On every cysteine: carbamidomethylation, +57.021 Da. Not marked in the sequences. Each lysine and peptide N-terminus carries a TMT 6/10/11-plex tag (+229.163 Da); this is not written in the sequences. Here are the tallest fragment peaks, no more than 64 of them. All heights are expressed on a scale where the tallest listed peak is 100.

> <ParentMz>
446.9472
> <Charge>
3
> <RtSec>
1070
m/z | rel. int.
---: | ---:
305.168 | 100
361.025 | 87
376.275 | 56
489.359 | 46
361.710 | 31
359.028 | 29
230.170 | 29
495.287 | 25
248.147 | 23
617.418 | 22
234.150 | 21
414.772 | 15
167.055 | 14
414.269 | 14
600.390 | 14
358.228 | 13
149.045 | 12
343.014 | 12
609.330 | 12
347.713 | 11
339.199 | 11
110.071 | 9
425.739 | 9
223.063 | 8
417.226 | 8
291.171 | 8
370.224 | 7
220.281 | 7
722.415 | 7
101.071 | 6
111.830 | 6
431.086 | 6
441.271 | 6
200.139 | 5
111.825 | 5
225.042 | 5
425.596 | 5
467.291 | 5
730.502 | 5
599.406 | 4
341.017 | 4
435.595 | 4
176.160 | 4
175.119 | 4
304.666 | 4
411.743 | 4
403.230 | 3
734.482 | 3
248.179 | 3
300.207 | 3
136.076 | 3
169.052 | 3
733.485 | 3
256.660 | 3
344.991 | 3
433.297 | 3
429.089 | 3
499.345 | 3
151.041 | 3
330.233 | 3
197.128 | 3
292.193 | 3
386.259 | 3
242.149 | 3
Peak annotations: b3^2 305.168, y1 376.275, y2 489.359, b4^2 361.710, intact tag 230.170, b2 495.287, b2^2 248.147, y3 617.418, y3-NH3 600.390, b1 358.228, b3 609.330, immonium H 110.071, b5^2 425.739, b5-NH3^2 417.226, b4 722.415, immonium Q 101.071, precursor-NH3^3 441.271, a2 467.291, y4 730.502, y3-H2O 599.406, a1 330.233, internal-LQ 242.149
Peptide: QHNLQIK
Confidence: confident
Explained intensity: 55%
Bonds covered: 6 of 6

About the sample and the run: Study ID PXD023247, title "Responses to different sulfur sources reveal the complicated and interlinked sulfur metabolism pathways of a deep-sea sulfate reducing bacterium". This sample is of Oceanidesulfovibrio marinus origin. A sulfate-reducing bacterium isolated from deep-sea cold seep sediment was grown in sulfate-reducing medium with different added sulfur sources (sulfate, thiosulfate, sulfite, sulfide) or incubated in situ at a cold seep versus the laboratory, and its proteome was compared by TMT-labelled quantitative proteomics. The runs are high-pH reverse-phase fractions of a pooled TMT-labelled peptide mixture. Cells lysed by sonication in 8 M urea; reduced, alkylated, trypsin digested; TMT labelled, pooled; high-pH reverse-phase fractionation; nanoLC-MS/MS on Q Exactive Plus, NSI positive mode, data-dependent acquisition. Experimental condition: run type: fraction series; strain: CS1; material: cells. The proteins underwent trypsin digestion. Run on Q Exactive Plus, fragmented with HCD.